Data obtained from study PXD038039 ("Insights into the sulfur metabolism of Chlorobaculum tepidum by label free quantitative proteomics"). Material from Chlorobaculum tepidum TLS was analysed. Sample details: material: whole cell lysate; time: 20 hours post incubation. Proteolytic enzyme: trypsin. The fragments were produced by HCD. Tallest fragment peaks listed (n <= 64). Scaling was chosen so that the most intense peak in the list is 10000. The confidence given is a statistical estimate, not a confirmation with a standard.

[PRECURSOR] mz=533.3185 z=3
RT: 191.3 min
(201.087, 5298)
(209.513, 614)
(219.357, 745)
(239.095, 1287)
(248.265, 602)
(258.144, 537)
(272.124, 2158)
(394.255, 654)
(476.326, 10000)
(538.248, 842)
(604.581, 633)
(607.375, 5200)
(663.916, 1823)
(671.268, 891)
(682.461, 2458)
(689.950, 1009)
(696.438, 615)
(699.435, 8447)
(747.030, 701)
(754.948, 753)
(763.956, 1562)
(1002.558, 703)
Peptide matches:
#1 AEAIFDLRPLAIIR (90%)
PTMs: none
Chemical formula: C74H124N20O19
Precursor error: -0.9 ppm
Matched intensity: 79%
Backbone bonds with an ion: 6 of 13
Species: Chlorobaculum tepidum
Measured neutral mass: 1596.934 Da
Order not shown by the fragments: F5-D6, L7-R8, P9-R14
Identified fragments: {"b2": 201.09, "b3": 272.12, "y8(2+)": 476.33, "y10(2+)": 607.38, "y11(2+)": 663.92, "y6": 682.46, "y12(2+)": 699.44, "y13-18(2+)": 754.95, "y13(2+)": 763.96}